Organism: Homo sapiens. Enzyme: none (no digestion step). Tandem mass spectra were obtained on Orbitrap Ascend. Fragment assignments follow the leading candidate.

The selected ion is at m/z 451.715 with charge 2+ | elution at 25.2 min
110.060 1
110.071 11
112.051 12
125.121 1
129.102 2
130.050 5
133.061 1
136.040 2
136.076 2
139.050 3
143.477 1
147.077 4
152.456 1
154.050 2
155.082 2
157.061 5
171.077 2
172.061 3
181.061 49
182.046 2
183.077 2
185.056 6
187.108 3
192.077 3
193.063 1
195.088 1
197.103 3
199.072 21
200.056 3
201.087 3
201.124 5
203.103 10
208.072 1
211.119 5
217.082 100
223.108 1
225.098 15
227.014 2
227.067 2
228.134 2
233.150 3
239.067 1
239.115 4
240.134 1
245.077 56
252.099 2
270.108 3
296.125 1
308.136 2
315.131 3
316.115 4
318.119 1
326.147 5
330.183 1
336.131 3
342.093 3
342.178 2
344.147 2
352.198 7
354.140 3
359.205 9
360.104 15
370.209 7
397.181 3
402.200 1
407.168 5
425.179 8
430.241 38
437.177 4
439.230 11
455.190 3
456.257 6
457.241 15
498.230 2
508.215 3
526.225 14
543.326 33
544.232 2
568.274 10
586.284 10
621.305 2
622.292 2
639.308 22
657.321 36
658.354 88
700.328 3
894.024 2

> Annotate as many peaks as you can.
203.103 y2 +PS
359.205 y3 +R
430.241 y4 +A
543.326 y5 +L
658.354 y6 +D
245.077 b2 +DE
360.104 b3 +D
544.232 b5 +LA
700.328 b6 +R
342.178 y3-NH3
227.067 b2-H2O
342.093 b3-H2O
217.082 a2
456.257 internal DLAR

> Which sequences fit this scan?
1) DEDLARPS [very high, 99%]